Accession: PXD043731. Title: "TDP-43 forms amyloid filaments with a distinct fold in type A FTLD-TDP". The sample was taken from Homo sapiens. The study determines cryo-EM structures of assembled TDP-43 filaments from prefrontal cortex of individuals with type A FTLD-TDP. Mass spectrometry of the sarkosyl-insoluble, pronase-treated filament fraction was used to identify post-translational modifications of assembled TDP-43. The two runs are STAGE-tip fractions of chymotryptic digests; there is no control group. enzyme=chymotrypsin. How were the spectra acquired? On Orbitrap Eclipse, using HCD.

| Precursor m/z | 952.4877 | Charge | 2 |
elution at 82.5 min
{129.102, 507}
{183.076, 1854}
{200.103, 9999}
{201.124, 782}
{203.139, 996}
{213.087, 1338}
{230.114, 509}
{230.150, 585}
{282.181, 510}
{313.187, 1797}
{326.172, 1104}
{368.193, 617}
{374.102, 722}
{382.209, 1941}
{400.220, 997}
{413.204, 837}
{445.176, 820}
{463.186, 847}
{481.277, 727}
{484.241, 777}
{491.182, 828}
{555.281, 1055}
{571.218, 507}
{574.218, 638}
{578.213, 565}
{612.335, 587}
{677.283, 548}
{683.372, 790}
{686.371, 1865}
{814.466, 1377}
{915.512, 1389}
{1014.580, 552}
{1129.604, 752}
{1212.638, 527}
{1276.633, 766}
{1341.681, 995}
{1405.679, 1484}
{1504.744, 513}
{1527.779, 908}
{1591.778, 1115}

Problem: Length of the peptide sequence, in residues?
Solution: 18 residues long.

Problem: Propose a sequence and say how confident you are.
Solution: AQISVEM(ox)DVTKPDLSAAL
Match confidence: almost certain

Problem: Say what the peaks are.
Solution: 183.076 b2-17 | 200.103 b2 | 201.124 internal-IS | 203.139 y2 | 213.087 internal-PD | 230.114 internal-SAA | 230.150 internal-TK | 313.187 b3 | 326.172 internal-PDL | 382.209 b4-18 | 400.220 b4 | 413.204 internal-PDLS | 463.186 internal-SVEM(ox) | 481.277 b5-18 | 484.241 internal-PDLSA | 491.182 internal-VEM(ox)D | 686.371 y7 | 814.466 y8 | 915.512 y9 | 1014.580 y10 | 1129.604 y11 | 1212.638 y12-64 | 1276.633 y12 | 1341.681 y13-64 | 1405.679 y13 | 1504.744 y14 | 1527.779 y15-64 | 1591.778 y15

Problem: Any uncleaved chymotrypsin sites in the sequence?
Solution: Count: 1. Location: after L14.

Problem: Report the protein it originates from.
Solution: Neurofilament light polypeptide (NEFL, P07196), residues 241 to 258.

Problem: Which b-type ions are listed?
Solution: b2, b3 and b4.

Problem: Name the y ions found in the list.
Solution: y2, y7, y8, y9, y10, y11, y12, y13, y14 and y15.